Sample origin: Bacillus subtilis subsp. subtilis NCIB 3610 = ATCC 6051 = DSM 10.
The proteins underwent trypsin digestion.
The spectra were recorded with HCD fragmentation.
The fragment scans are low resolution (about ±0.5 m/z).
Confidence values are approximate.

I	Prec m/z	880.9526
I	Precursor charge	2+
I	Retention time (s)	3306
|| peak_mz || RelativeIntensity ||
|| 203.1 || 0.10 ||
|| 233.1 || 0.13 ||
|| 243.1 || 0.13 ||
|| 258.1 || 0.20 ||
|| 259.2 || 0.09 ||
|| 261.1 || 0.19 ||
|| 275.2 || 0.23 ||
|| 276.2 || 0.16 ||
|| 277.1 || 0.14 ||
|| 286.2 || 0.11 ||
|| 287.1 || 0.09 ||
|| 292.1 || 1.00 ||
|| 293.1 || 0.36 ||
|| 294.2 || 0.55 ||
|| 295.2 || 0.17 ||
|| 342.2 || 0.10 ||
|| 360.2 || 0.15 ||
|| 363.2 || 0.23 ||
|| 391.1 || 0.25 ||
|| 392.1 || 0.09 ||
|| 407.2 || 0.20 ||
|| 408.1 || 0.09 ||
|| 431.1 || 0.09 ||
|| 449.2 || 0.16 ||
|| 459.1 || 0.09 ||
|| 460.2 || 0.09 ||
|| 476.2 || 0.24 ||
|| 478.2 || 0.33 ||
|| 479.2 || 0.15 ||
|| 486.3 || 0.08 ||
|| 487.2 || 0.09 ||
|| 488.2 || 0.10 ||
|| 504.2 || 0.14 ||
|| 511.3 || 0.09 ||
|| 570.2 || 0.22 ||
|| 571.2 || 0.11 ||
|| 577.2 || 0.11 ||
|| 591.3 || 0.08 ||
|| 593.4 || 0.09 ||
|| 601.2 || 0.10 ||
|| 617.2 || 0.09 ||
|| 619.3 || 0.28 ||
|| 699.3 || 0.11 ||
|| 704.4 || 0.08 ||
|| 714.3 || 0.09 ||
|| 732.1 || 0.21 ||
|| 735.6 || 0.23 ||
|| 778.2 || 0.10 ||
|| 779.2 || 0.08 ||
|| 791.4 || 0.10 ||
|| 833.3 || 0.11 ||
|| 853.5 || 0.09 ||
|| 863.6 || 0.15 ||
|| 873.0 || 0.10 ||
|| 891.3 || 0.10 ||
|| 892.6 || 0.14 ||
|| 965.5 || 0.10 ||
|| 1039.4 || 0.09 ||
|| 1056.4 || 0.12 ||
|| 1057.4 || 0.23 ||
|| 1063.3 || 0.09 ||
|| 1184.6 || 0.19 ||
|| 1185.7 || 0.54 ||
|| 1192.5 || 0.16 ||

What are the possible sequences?
YQWVKDELEYLFK (prob. 0.99)

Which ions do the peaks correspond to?
  294.2 y2 +FK
  407.2 y3 +L
  570.2 y4 +Y
  699.3 y5 +E
  1056.4 y8 +DEL
  1184.6 y9 +K
  735.6 y11^2 +WV
  292.1 b2 +YQ
  478.2 b3 +W
  577.2 b4 +V
  1039.4 y8-NH3
  460.2 b3-H2O
  571.2 y4+i

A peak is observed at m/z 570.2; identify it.
The m/z 570.2 peak is y4, meaning the last 4 residues (YLFK), charge 1+.